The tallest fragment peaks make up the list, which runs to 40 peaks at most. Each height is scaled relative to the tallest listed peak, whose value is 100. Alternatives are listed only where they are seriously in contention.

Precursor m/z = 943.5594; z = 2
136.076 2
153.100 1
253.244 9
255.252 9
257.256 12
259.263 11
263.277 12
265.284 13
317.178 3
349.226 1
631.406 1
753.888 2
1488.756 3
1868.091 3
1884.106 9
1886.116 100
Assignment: (tmtpro)-NLVTTWLQLQIPR, 55%
Precursor neutral mass: 1885.104 Da
Fragment ions:
b3: 631.406
precursor: 1886.116

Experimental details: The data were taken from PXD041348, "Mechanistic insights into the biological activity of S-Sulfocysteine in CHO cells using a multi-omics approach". The sample was prepared from Cricetulus griseus. Sample conditions: run type: fraction series; strain: CHO-K1 GS; material: cells; extract: tryptic peptides, high pH reversed-phase fraction; fraction: fraction 4. The digesting enzyme was trypsin. These spectra were measured on timsTOF Pro.